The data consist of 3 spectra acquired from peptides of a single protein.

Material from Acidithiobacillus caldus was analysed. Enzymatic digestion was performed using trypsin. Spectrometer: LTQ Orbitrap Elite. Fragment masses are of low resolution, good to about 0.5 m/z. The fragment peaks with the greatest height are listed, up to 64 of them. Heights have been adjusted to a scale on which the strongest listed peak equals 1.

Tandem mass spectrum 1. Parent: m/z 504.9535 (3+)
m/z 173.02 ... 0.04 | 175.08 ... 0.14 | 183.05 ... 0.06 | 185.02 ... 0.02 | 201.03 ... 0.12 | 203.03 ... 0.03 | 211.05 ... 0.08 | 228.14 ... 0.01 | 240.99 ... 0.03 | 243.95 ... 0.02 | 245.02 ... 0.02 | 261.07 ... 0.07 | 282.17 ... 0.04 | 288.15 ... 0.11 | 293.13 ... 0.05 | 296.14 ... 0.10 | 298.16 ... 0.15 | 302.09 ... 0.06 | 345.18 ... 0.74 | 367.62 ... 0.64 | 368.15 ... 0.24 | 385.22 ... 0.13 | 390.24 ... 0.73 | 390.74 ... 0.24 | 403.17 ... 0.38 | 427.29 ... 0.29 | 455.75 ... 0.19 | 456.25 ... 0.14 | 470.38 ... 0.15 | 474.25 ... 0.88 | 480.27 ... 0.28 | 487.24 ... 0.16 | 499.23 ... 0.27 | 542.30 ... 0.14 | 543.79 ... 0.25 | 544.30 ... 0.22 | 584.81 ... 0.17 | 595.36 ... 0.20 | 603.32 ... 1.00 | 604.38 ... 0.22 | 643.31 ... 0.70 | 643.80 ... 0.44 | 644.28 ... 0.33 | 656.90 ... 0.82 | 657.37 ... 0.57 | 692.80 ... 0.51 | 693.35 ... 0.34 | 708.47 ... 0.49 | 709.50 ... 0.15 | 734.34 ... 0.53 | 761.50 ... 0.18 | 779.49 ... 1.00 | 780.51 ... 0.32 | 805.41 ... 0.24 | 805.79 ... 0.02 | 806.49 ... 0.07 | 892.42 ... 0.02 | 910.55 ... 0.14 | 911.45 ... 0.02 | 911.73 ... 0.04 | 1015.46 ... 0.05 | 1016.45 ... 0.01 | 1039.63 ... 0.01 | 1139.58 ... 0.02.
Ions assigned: 779.49 b8, 603.32 y5, 474.25 y4, 656.90 y12(2+), 345.18 y3, 390.24 b8(2+), 367.62 y6(2+), 734.34 y6, 708.47 b7, 403.17 y7(2+), 780.51 b8 iso1, 427.29 b4, 480.27 b5-H2O, 543.79 y10(2+), 805.41 y7, 604.38 y5 iso1, 595.36 b6, 455.75 b9(2+), 761.50 b8-H2O, 584.81 b11(2+), 709.50 b7 iso1, 298.16 b6(2+), 470.38 a5, 175.08 y1, 910.55 b9, 201.03 b2, 288.15 y2, 296.14 b3-H2O, 302.09 y5(2+), 183.05 b2-H2O, 1015.46 y9, 911.45 b9 iso1, 1039.63 b10, 1016.45 y9 iso1
Best hit: VTLIAPIAMEEGLR (confidence 99%)

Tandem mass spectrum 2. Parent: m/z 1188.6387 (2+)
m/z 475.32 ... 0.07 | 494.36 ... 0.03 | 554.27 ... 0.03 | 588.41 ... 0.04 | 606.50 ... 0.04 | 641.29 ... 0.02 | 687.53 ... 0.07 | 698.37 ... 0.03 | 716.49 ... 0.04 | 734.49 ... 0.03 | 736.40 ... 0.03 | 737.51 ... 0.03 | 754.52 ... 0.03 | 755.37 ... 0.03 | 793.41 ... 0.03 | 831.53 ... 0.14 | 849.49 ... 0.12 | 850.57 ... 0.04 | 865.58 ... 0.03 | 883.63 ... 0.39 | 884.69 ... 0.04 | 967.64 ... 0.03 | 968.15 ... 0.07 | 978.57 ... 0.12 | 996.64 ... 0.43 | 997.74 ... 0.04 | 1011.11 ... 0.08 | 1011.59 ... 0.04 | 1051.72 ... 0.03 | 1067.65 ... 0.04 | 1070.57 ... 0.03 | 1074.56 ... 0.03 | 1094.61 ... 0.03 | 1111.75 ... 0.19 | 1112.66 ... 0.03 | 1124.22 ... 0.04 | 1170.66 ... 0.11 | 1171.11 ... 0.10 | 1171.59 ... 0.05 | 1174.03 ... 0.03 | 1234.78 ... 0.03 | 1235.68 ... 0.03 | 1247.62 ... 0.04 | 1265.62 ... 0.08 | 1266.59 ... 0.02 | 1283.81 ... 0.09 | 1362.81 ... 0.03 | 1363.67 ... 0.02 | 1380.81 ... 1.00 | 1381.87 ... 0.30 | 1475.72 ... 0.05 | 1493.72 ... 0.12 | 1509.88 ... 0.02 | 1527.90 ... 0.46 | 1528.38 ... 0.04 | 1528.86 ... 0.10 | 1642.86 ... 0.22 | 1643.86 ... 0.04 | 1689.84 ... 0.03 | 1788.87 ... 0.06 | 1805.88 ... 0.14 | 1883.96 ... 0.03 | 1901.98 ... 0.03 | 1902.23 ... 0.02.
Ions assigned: 1380.81 y14, 1527.90 y15, 996.64 y10, 883.63 y9, 1381.87 y14 iso1, 1642.86 y16, 1111.75 y11, 1805.88 y17, 831.53 b7-H2O, 978.57 b8-H2O, 849.49 b7, 1493.72 b13, 1283.81 y13, 1011.11 y19(2+), 1265.62 b11, 475.32 y5, 687.53 y7, 1475.72 b13-H2O, 588.41 y6, 1067.65 y20(2+), 1247.62 b11-H2O, 1643.86 y16 iso1, 850.57 b7 iso1, 716.49 b6-H2O, 884.69 y9 iso1, 997.74 y10 iso1, 1124.22 y21(2+), 734.49 b6, 1112.66 y11 iso1, 1094.61 y11-NH3, 1901.98 b17, 1689.84 b15, 1883.96 b17-H2O, 554.27 b5-NH3, 865.58 y9-H2O, 967.64 y18(2+), 1266.59 b11 iso1, 1509.88 y15-H2O
Best hit: ELLSKYDFPGDDIPVVIGSALK (confidence 99%)

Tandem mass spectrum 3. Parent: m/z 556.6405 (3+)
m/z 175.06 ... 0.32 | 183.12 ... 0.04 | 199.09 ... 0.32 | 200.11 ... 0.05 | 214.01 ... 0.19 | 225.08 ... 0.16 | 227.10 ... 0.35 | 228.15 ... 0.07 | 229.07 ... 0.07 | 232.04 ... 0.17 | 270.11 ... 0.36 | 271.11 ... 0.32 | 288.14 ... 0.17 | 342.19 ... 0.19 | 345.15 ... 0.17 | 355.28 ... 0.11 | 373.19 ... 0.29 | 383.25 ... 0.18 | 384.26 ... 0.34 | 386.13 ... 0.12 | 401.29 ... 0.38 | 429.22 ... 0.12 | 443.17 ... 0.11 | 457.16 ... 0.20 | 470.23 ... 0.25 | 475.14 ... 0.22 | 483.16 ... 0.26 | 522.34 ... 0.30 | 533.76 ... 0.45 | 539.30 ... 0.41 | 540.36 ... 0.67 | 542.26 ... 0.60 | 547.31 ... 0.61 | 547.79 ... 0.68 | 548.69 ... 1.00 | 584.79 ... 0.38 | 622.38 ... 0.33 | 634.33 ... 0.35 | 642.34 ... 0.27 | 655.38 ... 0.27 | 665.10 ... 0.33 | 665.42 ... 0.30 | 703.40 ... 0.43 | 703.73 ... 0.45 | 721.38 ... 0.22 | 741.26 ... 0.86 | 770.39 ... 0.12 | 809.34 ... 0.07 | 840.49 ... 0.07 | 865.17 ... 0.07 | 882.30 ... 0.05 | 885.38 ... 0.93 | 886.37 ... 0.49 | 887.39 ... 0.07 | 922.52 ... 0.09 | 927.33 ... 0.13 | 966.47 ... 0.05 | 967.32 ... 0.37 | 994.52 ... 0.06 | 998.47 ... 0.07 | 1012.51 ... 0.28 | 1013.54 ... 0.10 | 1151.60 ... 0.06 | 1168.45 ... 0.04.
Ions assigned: 885.38 y8, 547.31 b11-H2O(2+), 886.37 y8 iso1, 539.30 y5-H2O, 584.79 b12(2+), 401.29 y3, 270.11 y2-H2O, 227.10 b2, 634.33 b13(2+), 175.06 y1, 199.09 a2, 1012.51 b10, 655.38 b6, 483.16 y4-NH3, 470.23 b4, 721.38 y14(2+), 342.19 b3, 383.25 y3-H2O or b8-H2O(2+), 288.14 y2, 770.39 y7, 443.17 y8(2+), 1151.60 b12-NH3, 994.52 b10-H2O, 1168.45 b12
Best hit: ILDQGQAGDNVGVLLR (confidence 99%)

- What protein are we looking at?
  Elongation factor Tu (tuf, A0A1E7YQP0).

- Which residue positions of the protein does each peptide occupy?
  ELLSKYDFPGDDIPVVIGSALK (156-177), ILDQGQAGDNVGVLLR (267-282), VTLIAPIAMEEGLR (363-376).

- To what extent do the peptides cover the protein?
  Together they cover 52 out of 396 residues (13%).